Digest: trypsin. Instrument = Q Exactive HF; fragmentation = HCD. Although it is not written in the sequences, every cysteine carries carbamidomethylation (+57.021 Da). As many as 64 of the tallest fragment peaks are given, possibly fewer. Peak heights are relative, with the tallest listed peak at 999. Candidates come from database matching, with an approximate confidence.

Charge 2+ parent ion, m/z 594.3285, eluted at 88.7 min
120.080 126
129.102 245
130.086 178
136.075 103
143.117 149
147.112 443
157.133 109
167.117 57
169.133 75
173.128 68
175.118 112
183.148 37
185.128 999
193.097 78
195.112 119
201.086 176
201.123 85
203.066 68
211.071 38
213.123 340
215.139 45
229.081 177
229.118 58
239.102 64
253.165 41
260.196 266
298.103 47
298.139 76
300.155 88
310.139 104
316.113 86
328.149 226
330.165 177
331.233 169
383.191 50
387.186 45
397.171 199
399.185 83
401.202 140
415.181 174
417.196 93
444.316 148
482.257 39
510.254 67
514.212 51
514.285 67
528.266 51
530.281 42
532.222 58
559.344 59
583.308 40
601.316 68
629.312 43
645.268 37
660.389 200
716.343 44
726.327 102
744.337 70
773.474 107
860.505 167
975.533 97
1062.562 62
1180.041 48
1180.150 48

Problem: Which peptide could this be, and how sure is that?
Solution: [+26.0157]-VSDSLTDLALK
Certainty: probable, 90%

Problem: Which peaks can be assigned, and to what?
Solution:
y1	147.112
y2	260.196
y3	331.233
y4	444.316
y5	559.344
y6	660.389
y7	773.474
y8	860.505
y9	975.533
y10	1062.562
b2	213.123
b3	328.149
b4	415.181
b5	528.266
b6	629.312
b7	744.337
y1-H2O	129.102
y1-NH3	130.086
b2-H2O	195.112
b3-H2O	310.139
b4-H2O	397.171
b5-H2O	510.254
b7-H2O	726.327
a2	185.128
a3	300.155
a4	387.186
a6	601.316
a7	716.343
internal SL-CO	173.128
internal SL	201.123
internal SD	203.066
internal LT	215.139
internal DL	229.118
internal LTD	330.165
internal TDLA	401.202
internal DSLT	417.196